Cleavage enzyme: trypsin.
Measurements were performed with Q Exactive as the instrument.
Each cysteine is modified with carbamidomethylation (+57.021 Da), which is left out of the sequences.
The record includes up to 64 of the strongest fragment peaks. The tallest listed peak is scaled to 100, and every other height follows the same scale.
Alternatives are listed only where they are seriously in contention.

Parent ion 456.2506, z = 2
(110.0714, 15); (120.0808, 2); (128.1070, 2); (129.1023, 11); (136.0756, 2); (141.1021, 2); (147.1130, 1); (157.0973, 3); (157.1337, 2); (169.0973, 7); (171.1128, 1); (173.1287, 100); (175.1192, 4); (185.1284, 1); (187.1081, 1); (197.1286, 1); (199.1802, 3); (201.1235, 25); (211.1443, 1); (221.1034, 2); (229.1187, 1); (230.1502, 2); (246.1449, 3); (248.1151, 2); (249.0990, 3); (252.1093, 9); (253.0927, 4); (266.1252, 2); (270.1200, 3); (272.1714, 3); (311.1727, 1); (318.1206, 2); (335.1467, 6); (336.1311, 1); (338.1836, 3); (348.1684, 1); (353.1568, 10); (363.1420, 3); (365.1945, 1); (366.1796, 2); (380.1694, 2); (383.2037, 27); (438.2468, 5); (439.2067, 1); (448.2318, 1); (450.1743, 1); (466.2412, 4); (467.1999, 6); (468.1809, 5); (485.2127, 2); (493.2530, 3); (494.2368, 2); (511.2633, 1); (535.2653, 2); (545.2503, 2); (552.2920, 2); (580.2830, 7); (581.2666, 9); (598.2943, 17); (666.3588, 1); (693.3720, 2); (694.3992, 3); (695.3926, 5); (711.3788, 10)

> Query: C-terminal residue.
Leucine or isoleucine [L/I].

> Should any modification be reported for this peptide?
None.

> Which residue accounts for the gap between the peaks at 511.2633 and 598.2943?
Gap: 87.0310 | Match: serine (S) | Residue mass: 87.0320

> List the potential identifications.
SLISQHNI
Probability correct: 0.99

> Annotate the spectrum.
y2: 246.1449
y3: 383.2037
y4: 511.2633
y5: 598.2943
y6: 711.3788
b2: 201.1235
b6: 666.3588
y2-NH3: 229.1187
y3-H2O: 365.1945
y3-NH3: 366.1796
y4-H2O: 493.2530
y4-NH3: 494.2368
y5-H2O: 580.2830
y5-NH3: 581.2666
y6-H2O: 693.3720
a2: 173.1287
internal HN: 252.1093
internal QH: 266.1252
internal SQH-H2O: 335.1467
internal SQH: 353.1568
internal QHN: 380.1694
internal ISQH: 466.2412
internal SQHN: 467.1999
Imm-H: 110.0714

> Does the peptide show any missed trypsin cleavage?
No, none.

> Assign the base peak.
At m/z 173.1287: a2, corresponding to the first 2 residues (SL), charge 1+, minus CO.